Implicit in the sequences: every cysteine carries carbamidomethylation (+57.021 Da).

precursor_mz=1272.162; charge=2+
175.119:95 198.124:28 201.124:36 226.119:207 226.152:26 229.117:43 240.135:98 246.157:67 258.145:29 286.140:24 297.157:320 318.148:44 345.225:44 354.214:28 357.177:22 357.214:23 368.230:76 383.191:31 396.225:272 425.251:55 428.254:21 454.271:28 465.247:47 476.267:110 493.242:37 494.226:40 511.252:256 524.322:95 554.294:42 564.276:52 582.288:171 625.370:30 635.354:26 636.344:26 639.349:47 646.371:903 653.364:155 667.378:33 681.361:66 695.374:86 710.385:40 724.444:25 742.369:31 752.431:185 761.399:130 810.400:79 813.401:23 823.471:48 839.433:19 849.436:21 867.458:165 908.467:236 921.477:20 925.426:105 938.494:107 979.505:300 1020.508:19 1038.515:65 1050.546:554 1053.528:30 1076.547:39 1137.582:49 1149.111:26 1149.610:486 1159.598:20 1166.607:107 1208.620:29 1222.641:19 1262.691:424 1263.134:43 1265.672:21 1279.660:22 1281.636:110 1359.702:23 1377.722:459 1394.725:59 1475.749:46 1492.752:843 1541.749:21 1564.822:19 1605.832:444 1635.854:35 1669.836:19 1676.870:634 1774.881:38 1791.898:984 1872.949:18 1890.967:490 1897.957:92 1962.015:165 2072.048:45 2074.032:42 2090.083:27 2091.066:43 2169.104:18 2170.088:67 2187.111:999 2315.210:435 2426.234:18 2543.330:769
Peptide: VEKPQAVDAIDDIVAAFDGIMVAR - near certain, 99%
Molecular formula: C112H183N29O36S | Backbone bonds with an ion: 22 of 23 | Protein: Pyruvate kinase (pyk2, A0ABY3Z8J8) | Location: 219-242 | Neutral mass: 2542.309 Da | Stretches of unproven order: G19-I20
Ion assignments: 175.119 (y1) | 198.124 (int(PQ-CO)) | 201.124 (a2) | 226.119 (int(PQ)) | 229.117 (b2) | 240.135 (int(EK-H2O)) | 246.157 (y2) | 258.145 (int(EK)) | 286.140 (int(AVD)) | 297.157 (int(PQA)) | 345.225 (y3) | 354.214 (int(KPQ)) | 357.177 (int(AVDA)) | 357.214 (b3) | 396.225 (int(PQAV)) | 425.251 (int(KPQA)) | 454.271 (b4) | 476.267 (y4) | 511.252 (int(PQAVD)) | 582.288 (int(PQAVDA)) | 625.370 (a6) | 635.354 (b6-H2O) | 646.371 (y6) | 653.364 (b6) | 752.431 (b7) | 761.399 (y7) | 867.458 (b8) | 908.467 (y8) | 921.477 (b9-NH3) | 938.494 (b9) | 979.505 (y9) | 1050.546 (y10) | 1149.111 (y22-H2O++) | 1149.610 (y11) | 1166.607 (b11) | 1222.641 (y23++) | 1262.691 (y12) | 1281.636 (b12) | 1359.702 (y13-H2O) | 1377.722 (y13) | 1394.725 (b13) | 1492.752 (y14) | 1564.822 (b15) | 1605.832 (y15) | 1635.854 (b16) | 1676.870 (y16) | 1774.881 (y17-NH3) | 1791.898 (y17) | 1872.949 (y18-H2O) | 1890.967 (y18) | 1897.957 (b18) | 1962.015 (y19) | 2072.048 (y20-H2O) | 2169.104 (y21-H2O) | 2170.088 (y21-NH3) | 2187.111 (y21) | 2315.210 (y22) | 2426.234 (y23-H2O) | 2543.330 (parent)

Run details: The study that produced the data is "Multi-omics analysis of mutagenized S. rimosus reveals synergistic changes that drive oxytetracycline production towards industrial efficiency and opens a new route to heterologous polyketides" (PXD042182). Material from Streptomyces rimosus subsp. rimosus was analysed. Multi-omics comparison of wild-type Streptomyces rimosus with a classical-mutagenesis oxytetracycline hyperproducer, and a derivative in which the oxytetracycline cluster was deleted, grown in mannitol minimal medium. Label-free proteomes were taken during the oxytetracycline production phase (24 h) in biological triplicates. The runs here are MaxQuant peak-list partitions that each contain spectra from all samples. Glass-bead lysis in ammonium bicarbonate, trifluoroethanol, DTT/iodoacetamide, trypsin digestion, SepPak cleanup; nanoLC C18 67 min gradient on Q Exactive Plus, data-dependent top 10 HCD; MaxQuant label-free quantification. Recorded for this sample: material: cells. Proteins were subjected to digestion with trypsin. Multiply charged fragments may be listed at their singly charged m/z, since the data were charge-deconvoluted.